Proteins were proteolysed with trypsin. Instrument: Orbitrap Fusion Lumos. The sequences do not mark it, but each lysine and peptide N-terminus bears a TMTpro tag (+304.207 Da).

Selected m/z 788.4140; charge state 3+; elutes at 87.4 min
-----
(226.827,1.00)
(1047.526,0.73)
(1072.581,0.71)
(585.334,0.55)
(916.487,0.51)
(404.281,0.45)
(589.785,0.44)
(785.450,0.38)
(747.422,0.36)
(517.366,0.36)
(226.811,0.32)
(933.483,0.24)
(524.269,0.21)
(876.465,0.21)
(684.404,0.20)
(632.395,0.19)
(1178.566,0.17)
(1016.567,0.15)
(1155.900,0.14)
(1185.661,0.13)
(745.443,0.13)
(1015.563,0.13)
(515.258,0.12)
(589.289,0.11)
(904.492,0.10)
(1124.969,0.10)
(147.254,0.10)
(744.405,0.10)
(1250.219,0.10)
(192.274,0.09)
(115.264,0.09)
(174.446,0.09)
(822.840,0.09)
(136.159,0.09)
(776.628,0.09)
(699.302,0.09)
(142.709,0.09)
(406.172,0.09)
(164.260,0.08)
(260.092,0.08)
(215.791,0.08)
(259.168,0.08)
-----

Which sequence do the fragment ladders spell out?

Precursor record: m/z 788.4140 | charge 3+ | neutral mass 2362.220 Da.

y series (read from the C-terminus; start 19.018, water plus a proton):
y ion 585.334: +566.316 = a gap that this step does not resolve
y ion 684.404: +99.070 = V
y ion 785.450: +101.046 = T
y ion 916.487: +131.037 = M
y ion 1015.563: +99.076 = V
y ion 1072.581: +57.018 = G
y ion 1185.661: +113.080 = L/I
From the last y ion to the whole peptide (MH+): 1177.57 = a gap that this step does not resolve

The b series goes from the N-terminus, and its starting value is a proton (1.007):
b1 404.281: +403.274 = V with the terminal +304.21
b2 517.366: +113.085 = L/I
b3 632.395: +115.029 = D
b4 747.422: +115.027 = D
b5 876.465: +129.043 = E
b6 933.483: +57.018 = G
b7 1047.526: +114.043 = N
b8 1178.566: +131.040 = M

What the steps support is VLDDEGNMLGVMTV<gap 566.316>; they leave the rest open. L stands for leucine or isoleucine, which have the same mass.

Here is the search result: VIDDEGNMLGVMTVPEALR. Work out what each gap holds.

PEALR accounts for the 566.316 gap (calc. 566.318).
Peptide mass: 2362.220 Da (calculated).

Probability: 0.99
Fragment assignments:
585.334  y5
684.404  y6
785.450  y7
916.487  y8
1015.563  y9
1072.581  y10
1185.661  y11
404.281  b1
517.366  b2
632.395  b3
747.422  b4
876.465  b5
933.483  b6
1047.526  b7
1178.566  b8
1016.567  y9 13C